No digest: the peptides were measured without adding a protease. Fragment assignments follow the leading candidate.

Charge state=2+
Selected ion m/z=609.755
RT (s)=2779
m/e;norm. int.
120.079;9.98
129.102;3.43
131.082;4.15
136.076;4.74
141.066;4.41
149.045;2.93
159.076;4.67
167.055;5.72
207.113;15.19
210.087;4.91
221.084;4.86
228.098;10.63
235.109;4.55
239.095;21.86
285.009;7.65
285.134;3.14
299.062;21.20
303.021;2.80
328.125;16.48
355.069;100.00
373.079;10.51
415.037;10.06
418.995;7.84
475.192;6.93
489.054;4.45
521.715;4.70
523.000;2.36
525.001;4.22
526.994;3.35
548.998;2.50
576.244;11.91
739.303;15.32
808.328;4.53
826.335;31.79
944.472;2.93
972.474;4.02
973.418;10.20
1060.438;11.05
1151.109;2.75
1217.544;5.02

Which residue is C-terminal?
Aspartate (D).

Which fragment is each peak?
- y3 +HGD, 328.125
- y4 +F, 475.192
- y5 +T, 576.244
- y6 +Y, 739.303
- y7 +S, 826.335
- y9 +SF, 1060.438
- b2 +GT, 159.076
- y7-H2O, 808.328
- y9-H2O^2, 521.715
- b2-H2O, 141.066
- b3-H2O, 228.098
- a2, 131.082
- immonium F, 120.079
- immonium Y, 136.076

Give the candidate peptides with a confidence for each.
GTSFSYTFHGD
Match probability: 99%

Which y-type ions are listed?
y3, y4, y5, y6, y7 and y9.

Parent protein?
DnaJ homolog subfamily B member 1 (DNAJB1, P25685), residues 87 to 97.

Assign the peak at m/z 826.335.
That peak, m/z 826.335, is y7: the last 7 residues (SYTFHGD), charge 1+.